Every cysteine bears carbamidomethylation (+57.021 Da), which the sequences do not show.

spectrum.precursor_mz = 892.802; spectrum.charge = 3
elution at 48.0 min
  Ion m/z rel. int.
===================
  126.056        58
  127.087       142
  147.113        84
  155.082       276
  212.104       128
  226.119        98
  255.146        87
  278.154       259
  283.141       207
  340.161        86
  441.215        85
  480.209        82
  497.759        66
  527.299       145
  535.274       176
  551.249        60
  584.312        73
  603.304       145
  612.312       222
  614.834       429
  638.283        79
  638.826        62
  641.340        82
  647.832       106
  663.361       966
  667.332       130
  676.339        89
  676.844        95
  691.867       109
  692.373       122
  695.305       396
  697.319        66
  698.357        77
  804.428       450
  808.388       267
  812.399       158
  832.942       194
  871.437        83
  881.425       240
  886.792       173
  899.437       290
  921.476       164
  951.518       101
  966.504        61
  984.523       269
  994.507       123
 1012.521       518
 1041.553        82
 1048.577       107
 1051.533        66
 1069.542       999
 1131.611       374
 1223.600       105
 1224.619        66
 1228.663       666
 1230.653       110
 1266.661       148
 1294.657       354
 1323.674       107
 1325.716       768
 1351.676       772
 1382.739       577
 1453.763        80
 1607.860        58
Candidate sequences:
  RGEALGGGGGSLGPGAGPPPLLLGSASDMK: almost certain
Modifications: none | Molecular formula: C114H190N34O38S | Theoretical neutral mass: 2675.3701 Da | Intensity explained: 95% | Protein match: Protein FAM43A (FAM43A, Q8N2R8) | Protein positions: 321-350 | Neutral mass: 2675.384 Da
Fragment matches: 127.087 GP-CO internal, 147.113 y1, 155.082 GP internal, 212.104 GPG internal, 226.119 PGA internal, 255.146 b5-H2O++, 278.154 y2, 283.141 GPGA internal, 441.215 b11-H2O++, 480.209 y4, 497.759 b12-H2O++, 527.299 b5, 535.274 b13++, 551.249 y5, 584.312 b6, 603.304 b15-H2O++, 612.312 b15++, 614.834 y12++, 638.283 y6, 638.826 b16-H2O++, 641.340 b7, 647.832 b16++, 663.361 y13++, 667.332 b17-H2O++, 676.339 b17++, 676.844 b17++ isotope, 691.867 y14++, 692.373 y14++ isotope, 695.305 y7, 698.357 b8, 804.428 y17++, 808.388 y8, 812.399 b10, 832.942 y18++, 871.437 a11, 881.425 b11-H2O, 886.792 prec-H2O+++, 899.437 b11, 921.476 y9, 984.523 a12, 994.507 b12-H2O, 1012.521 b12, 1041.553 a13, 1051.533 b13-H2O, 1069.542 b13, 1131.611 y11, 1228.663 y12, 1266.661 a16, 1294.657 b16, 1323.674 a17, 1325.716 y13, 1351.676 b17, 1382.739 y14, 1453.763 y15, 1607.860 y17

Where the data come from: Sample species: Homo sapiens. Fragmentation was carried out by HCD.